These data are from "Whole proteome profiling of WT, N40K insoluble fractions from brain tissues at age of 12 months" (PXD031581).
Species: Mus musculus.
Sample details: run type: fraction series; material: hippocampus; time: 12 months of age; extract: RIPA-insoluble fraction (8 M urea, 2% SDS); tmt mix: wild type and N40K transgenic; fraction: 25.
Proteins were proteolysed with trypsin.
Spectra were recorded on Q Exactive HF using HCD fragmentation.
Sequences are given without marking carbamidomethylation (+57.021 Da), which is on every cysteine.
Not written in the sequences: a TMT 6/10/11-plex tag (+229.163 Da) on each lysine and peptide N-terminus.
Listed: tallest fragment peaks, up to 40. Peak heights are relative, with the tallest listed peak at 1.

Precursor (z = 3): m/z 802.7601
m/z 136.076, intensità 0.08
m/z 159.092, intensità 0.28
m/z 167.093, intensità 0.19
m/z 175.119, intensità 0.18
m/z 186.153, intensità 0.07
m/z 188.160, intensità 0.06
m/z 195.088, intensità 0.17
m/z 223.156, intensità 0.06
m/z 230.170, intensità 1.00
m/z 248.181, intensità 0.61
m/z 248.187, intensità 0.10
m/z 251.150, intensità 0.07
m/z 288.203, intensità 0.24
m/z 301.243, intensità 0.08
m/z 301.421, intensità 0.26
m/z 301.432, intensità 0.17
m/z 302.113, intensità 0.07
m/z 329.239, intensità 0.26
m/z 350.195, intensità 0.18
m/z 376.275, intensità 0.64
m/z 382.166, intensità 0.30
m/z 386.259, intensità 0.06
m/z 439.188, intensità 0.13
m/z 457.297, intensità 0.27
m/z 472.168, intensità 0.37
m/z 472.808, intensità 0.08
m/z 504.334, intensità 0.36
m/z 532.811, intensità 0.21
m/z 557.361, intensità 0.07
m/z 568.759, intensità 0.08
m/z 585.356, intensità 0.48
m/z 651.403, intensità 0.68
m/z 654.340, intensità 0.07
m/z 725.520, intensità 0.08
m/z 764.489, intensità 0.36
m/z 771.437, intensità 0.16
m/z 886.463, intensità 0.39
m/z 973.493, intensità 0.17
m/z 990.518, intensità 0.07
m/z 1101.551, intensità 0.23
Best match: VQQWDSQVTM(ox)GHLFQK
Confidence: very strong, 99%
Modifications: oxidation on M10
Formula: C102[13C]8H170N26[15N]2O30S
Theoretical neutral mass: 2405.2567 Da
Error: +0.7 ppm
Backbone bonds with an ion: 11 of 15
Residues the ladder does not order: V8-H12
Peak annotations: [(230.170, "whole tag"), (651.403, "y3"), (376.275, "y1"), (585.356, "b3"), (886.463, "b5"), (764.489, "y4"), (504.334, "y2"), (159.092, "W immonium"), (457.297, "b2"), (329.239, "b1"), (1101.551, "b7"), (167.093, "internal GH-CO"), (195.088, "internal GH"), (973.493, "b6"), (771.437, "b4"), (301.243, "a1"), (302.113, "internal WD"), (251.150, "internal HL"), (557.361, "a3"), (223.156, "internal HL-CO")]